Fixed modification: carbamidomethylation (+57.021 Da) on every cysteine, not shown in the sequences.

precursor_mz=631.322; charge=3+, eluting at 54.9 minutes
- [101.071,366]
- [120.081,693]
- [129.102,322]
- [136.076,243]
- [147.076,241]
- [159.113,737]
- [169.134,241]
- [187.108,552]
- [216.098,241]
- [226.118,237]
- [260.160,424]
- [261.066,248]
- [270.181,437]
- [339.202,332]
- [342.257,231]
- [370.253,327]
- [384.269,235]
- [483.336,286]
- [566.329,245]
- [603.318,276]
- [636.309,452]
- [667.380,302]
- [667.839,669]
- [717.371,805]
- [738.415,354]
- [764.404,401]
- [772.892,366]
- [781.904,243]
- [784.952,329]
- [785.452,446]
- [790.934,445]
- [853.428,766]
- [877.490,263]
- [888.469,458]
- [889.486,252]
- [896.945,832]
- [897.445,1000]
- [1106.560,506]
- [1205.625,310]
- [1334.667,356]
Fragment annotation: 101.071 is Imm-Q, 120.081 is Imm-F, 159.113 is a2, 187.108 is b2, 216.098 is SQ internal, 226.118 is y3^2, 603.318 is y10^2, 636.309 is y5, 667.839 is y11^2, 717.371 is y12^2, 764.404 is y6, 772.892 is y13-17^2, 853.428 is y15^2, 877.490 is y7, 896.945 is y16^2, 897.445 is y16^2 M+1, 1106.560 is y9, 1205.625 is y10, 1334.667 is y11
Hits:
1. VSGSQVEVNDIKNAFER - 99%
Modifications: none | Intensity explained: 60% | Cleavages seen: 10 of 16 | Source protein: SLIT-ROBO Rho GTPase-activating protein 2 (SRGAP2, O75044) | Protein positions: 528-544 | Organism: Homo sapiens | Measured neutral mass: 1890.944 Da | Order not shown by the fragments: G3-Q5, N9-D10, N13-A14, F15-R17

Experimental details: Sample organism: Homo sapiens. Recorded for this sample: extract: whole proteome; method: triplex SILAC (light/medium/heavy), basic reversed-phase fractionation, Q Exactive; silac mix: light DMSO, medium lenalidomide 1 uM, heavy lenalidomide 10 uM; fraction: 03. The peptides come from proteins digested with trypsin. Peptide fragmentation: HCD.